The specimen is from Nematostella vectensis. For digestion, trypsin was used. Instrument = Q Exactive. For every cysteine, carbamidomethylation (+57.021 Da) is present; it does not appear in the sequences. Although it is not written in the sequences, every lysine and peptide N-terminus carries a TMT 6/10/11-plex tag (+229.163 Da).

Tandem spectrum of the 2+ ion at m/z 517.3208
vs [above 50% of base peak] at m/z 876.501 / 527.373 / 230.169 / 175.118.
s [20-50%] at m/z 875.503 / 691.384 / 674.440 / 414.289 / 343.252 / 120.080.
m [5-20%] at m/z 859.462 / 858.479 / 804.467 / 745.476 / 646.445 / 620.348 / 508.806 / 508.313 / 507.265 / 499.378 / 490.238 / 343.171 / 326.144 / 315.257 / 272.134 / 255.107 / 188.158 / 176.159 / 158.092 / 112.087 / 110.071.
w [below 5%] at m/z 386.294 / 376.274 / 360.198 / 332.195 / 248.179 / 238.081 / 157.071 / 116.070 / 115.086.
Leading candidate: LALFANR
ID confidence: 99%
Other contenders: none
PTMs: only the fixed ones
Molecular formula: C45[13C]4H81N12[15N]O11
Theoretical neutral mass: 1032.6283 Da
Bond coverage: 6 of 6
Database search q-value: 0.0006
From protein: Vacuolar protein sorting-associated protein 35 (NEMVEDRAFT_v1g161846, A7RRD4)
Measured neutral mass: 1032.627 Da
Fragment ions: y1 = 175.118, y3 = 360.198, y4 = 507.265, y5 = 620.348, y6 = 691.384, b1 = 343.252, b2 = 414.289, b3 = 527.373, b4 = 674.440, b5 = 745.476, y1-NH3 = 158.092, y2-NH3 = 272.134, y3-NH3 = 343.171, y4-NH3 = 490.238, a1 = 315.257, a2 = 386.294, a3 = 499.378, a4 = 646.445, precursor-H2O 2+ = 508.313, precursor-NH3 2+ = 508.806, ALF internal = 332.195, immonium R-NH3 = 112.087, immonium F = 120.080, cleaved tag = 230.169